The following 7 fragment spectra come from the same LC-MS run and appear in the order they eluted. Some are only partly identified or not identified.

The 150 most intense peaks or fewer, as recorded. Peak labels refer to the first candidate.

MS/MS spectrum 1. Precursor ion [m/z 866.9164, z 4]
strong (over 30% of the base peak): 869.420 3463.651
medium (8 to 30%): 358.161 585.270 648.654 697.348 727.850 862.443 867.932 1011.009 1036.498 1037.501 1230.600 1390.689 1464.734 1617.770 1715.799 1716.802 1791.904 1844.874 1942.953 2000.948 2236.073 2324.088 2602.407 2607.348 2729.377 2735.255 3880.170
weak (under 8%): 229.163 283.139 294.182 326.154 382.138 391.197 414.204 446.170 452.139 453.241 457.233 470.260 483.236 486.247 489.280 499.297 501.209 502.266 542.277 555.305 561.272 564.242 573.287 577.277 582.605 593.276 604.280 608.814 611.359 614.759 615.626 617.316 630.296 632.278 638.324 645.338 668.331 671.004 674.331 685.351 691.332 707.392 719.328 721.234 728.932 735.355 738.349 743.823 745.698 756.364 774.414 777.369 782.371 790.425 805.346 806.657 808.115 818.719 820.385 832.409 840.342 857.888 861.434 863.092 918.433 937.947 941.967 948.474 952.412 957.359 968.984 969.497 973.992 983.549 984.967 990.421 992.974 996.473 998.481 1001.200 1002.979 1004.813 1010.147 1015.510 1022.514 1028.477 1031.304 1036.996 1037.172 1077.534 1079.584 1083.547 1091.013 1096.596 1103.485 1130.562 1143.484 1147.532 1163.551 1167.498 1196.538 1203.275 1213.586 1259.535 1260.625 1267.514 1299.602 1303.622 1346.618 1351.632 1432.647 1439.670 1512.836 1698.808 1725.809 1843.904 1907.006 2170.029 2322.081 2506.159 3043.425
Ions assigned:
  611.359 y5+
  727.850 y12++
  1617.770 y13+
  582.605 y14+++
  1844.874 y15+
  615.626 y15+++
  648.654 y16+++
  2000.948 y17+
  1036.498 y18++
  691.332 y18+++
  358.161 b3+
  457.233 b4+
  861.434 b7+
  1015.510 b9+
  1230.600 b11+
  697.348 b12++
  745.698 b20+++
  2322.081 b21+
  1390.689 y12-CH4SO+
  719.328 y12-NH3++
  998.481 b9-NH3+
  1213.586 b11-NH3+
  283.139 int(PGQ)
  391.197 int(VQY)
  502.266 int(KFEP)
  1036.996 y18++ M+1
Assignment: DELVKFEPGQSYAGVVQYSHSQM(+15.99)QEHVSLR (90%)
Calculated mass: 3463.6467 Da
Intensity explained: 21%
Protein: Collagen alpha-1(VI) chain (COL6A1, P12109)
Order not fixed by the main ion series: D1-L3, K5-E7, P8-G9, Q10-S11, S19-H20, Q22-E25, H26-R30

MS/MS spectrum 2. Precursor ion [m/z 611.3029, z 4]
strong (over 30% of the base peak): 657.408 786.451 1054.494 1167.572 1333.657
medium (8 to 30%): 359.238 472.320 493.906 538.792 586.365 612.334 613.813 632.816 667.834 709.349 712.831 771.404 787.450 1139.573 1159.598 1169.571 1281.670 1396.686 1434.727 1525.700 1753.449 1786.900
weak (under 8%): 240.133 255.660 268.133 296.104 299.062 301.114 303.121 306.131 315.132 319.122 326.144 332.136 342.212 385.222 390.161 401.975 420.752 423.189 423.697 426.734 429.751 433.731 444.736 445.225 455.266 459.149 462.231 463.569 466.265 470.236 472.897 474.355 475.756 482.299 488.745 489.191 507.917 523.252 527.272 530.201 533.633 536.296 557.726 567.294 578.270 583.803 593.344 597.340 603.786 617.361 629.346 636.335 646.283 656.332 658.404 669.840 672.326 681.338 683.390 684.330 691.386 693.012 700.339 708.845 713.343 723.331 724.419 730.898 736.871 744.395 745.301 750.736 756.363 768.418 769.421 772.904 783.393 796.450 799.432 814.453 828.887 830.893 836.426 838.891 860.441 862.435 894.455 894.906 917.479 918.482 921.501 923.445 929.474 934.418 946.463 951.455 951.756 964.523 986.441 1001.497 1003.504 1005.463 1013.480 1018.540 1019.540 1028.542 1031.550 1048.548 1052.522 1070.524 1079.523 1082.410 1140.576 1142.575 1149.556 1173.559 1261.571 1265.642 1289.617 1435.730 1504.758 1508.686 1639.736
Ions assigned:
  359.238 y3+
  472.320 y4+
  586.365 y5+
  657.408 y6+
  786.451 y7+
  917.479 y8+
  1018.540 y9+
  684.330 b6+
  894.455 b8+
  1054.494 b9+
  1167.572 b10+
  632.816 b11++
  712.831 b12++
  1525.700 b13+
  828.887 b14++
  342.212 y3-NH3+
  1001.497 y9-NH3+
  1149.556 b10-H2O+
  1508.686 b13-NH3+
  1639.736 b14-NH3+
  656.332 a6+
  1139.573 a10+
  326.144 int(STH)
  527.272 int(RPIC(+57.02))
  787.450 y7+ M+1
  918.482 y8+ M+1
  1140.576 a10+ M+1
Assignment: MSTHARPIC(+57.02)LPC(+57.02)TMEANLALR (99%)
Calculated mass: 2441.1800 Da
Intensity explained: 42%
Protein: Complement C2 (C2, P06681)
Order not fixed by the main ion series: M1-R6, P7-I8, A19-R21

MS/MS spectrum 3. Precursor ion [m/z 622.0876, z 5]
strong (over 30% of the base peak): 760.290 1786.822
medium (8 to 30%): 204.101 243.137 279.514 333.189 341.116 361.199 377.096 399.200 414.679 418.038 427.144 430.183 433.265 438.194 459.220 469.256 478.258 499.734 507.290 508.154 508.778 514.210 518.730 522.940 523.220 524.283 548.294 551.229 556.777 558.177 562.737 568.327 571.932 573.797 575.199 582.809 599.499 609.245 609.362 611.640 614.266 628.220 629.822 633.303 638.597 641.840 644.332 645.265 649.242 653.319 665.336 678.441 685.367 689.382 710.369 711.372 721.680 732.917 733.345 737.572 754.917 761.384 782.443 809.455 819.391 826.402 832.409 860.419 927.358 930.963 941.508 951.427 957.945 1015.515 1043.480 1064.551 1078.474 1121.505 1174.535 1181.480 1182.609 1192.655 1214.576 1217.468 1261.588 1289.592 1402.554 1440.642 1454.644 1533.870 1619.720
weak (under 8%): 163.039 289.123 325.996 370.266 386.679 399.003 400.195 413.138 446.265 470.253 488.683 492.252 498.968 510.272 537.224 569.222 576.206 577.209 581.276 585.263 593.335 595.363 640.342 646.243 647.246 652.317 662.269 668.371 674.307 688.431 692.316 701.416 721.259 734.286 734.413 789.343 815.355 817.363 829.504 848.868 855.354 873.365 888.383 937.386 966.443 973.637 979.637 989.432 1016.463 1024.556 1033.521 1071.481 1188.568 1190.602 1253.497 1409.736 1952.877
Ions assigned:
  333.189 y2+
  470.253 y3+
  633.303 y4+
  819.391 y5+
  1786.822 y15+
  575.199 b4+
  646.243 b5+
  760.290 b6+
  873.365 b7+
  966.443 y16-H2O++
  558.177 b4-NH3+
  628.220 b5-H2O+
  855.354 b7-H2O+
  514.210 b9-NH3++
  576.206 b4+ M+1
  577.209 b4+ M+2
  647.246 b5+ M+1
Assignment: NC(+57.02)HYANLNGLYGSTVDHQGVSWYHWK (60%)

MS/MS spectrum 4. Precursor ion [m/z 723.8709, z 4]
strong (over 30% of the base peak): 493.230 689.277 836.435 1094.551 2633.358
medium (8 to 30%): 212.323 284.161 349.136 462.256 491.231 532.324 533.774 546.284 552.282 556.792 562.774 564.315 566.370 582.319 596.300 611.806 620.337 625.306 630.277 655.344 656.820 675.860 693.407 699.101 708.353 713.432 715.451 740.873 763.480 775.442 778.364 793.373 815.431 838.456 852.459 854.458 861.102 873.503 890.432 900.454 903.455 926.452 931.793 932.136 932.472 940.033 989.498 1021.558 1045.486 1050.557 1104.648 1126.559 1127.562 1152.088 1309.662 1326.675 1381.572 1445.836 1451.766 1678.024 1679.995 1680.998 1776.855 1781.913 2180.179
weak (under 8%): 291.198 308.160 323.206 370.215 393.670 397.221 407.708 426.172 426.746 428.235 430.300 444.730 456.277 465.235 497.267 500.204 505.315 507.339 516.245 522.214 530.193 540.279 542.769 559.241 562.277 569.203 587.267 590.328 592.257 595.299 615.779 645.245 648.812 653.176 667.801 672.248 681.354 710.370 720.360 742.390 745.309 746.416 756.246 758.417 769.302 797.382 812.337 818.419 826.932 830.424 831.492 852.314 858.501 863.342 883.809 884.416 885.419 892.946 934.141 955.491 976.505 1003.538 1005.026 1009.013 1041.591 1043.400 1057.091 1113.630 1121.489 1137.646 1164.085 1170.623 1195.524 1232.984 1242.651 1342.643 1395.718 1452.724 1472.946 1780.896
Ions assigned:
  493.230 y5+
  630.277 y6+
  890.432 y8+
  989.498 y9+
  1126.559 y10+
  620.337 y11++
  1326.675 y12+
  1005.026 y19++
  2633.358 y25+
  931.793 y26+++
  699.101 y26++++
  884.416 b8+
  491.231 b9++
  1094.551 b10+
  611.806 b11++
  1309.662 y12-NH3+
  1395.718 y13-H2O+
  1452.724 y14-H2O+
  826.932 y16-H2O++
  1780.896 y17-H2O+
  1781.913 y17-NH3+
  885.419 b8+ M+1
  1127.562 y10+ M+1
Assignment: VC(+57.02)GNERPAPIQSIGSSLHVLFHSDGSK (90%)
Calculated mass: 2891.4348 Da
Intensity explained: 27%
Protein: Inactive serine protease PAMR1 (PAMR1, Q6UXH9)
Order not fixed by the main ion series: G3-A8, S12-S15, L20-F21, S23-K27

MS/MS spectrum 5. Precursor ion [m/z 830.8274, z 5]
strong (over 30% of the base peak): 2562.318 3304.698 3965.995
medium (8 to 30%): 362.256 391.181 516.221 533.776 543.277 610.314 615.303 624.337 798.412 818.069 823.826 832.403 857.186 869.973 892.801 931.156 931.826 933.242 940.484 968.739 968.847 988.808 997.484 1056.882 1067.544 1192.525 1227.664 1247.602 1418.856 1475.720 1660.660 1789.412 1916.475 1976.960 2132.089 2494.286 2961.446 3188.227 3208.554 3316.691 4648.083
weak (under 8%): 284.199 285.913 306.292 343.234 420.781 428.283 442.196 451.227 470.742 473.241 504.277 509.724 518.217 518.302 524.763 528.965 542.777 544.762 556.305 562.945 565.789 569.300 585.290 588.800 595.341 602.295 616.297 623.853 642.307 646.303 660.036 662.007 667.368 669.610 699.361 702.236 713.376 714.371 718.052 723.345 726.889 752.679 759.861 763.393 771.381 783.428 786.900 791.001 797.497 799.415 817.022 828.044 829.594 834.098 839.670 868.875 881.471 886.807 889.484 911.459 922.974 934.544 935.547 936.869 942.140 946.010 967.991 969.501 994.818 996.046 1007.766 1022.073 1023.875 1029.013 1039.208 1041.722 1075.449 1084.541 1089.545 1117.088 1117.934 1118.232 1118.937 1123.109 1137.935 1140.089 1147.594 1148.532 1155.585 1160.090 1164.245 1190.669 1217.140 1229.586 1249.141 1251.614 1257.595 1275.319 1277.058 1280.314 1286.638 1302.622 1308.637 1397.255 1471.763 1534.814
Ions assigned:
  797.497 y7+
  934.544 y8+
  518.302 y9++
  595.341 y11++
  623.853 y12++
  667.368 y13++
  2562.318 y24+
  3965.995 y36+
  284.199 b3+
  1084.541 b10+
  542.777 b10++
  1247.602 b11+
  1475.720 b13+
  1155.585 b21++
  2961.446 b27+
  343.234 y3-H2O+
  726.889 y14-H2O++
  783.428 y15-H2O++
  533.776 b10-H2O++
  1229.586 b11-H2O+
  615.303 b11-H2O++
  516.221 int(YQHS)
  935.547 y8+ M+1
Assignment: ALVYQHSPSTYIDLAVDEHGLWAIHSGPGTHSHLVLTK (90%)
Calculated mass: 4149.1072 Da
Intensity explained: 24%
Protein: Olfactomedin-like protein 1 (OLFML1, Q6UWY5)
Order not fixed by the main ion series: A1-L2, Y4-T10, I12-D13, A15-L21, W22-H25, P28-G29, S32-K38

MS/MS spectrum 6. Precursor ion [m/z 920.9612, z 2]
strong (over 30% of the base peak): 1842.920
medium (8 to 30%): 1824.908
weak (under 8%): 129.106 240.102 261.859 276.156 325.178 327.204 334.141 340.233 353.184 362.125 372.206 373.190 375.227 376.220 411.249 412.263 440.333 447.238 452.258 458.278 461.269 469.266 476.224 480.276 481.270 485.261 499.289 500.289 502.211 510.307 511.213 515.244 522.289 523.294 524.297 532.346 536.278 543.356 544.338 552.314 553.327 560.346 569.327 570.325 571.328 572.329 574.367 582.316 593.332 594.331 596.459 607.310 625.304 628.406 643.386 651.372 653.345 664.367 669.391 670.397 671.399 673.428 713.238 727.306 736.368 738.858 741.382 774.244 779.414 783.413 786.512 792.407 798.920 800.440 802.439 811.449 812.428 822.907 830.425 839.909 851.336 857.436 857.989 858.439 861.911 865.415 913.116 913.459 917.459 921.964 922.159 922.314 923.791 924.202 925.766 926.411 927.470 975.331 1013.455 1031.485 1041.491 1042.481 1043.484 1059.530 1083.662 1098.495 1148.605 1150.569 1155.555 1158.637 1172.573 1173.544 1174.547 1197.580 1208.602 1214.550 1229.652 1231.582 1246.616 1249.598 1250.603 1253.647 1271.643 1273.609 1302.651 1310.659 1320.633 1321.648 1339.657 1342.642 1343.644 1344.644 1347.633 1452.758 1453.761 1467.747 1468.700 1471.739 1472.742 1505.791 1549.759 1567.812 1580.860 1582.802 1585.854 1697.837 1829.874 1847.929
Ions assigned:
  276.156 y2+
  375.227 y3+
  522.289 y4+
  593.332 y5+
  664.367 y6+
  811.449 y7+
  1041.491 y9+
  1342.642 y12+
  792.407 y14++
  499.289 b4+
  570.325 b5+
  669.391 b6+
  800.440 b7+
  240.102 b2-H2O+
  353.184 b3-H2O+
  481.270 b4-H2O+
  552.314 b5-H2O+
  651.372 b6-H2O+
  783.413 b7-NH3+
  1013.455 b9-NH3+
  1231.582 b11-NH3+
  500.289 b4+ M+1
  523.294 y4+ M+1
  571.328 b5+ M+1
  572.329 b5+ M+2
Assignment: EQLKAVMDDFAAFVEK (60%)

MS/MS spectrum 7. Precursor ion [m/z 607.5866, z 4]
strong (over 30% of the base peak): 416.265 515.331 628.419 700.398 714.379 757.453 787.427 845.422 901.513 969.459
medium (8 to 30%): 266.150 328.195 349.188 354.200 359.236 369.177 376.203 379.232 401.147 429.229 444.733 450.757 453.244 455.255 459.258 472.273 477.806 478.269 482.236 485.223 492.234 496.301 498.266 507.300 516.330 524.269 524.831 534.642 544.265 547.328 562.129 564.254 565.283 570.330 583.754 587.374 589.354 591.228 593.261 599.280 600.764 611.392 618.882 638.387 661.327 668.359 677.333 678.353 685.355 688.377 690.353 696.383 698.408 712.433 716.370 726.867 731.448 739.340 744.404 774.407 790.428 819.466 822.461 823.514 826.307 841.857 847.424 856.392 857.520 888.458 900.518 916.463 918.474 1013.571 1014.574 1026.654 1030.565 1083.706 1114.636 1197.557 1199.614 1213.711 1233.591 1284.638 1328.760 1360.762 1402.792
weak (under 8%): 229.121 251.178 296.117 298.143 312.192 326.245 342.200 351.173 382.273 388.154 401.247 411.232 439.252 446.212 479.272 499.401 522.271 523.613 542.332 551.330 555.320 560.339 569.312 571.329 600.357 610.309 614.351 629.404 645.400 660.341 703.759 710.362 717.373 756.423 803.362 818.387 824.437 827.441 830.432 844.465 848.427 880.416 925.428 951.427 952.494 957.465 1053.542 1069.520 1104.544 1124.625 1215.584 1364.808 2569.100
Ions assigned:
  359.236 y3+
  496.301 y4+
  700.398 y6+
  787.427 y7+
  900.518 y8+
  450.757 y8++
  1013.571 y9+
  507.300 y9++
  1114.636 y10+
  1213.711 y11+
  1328.760 y12+
  690.353 b21+++
  551.330 b6-H2O+
  696.383 b8-NH3+
  1014.574 y9+ M+1
Assignment: NGKVGLSGMAIADVTLLSGFHALR (90%)
Calculated mass: 2426.3104 Da
Intensity explained: 15%
Order not fixed by the main ion series: N1-A12, G19-F20, A22-R24

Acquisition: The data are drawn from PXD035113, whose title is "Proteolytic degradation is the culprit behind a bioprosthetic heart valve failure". Organism(s): Homo sapiens. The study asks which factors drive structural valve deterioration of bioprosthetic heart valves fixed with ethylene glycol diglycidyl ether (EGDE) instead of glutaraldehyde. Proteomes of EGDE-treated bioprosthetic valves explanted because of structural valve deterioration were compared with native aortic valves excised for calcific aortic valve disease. Cleavage enzyme: trypsin. The data come from maXis.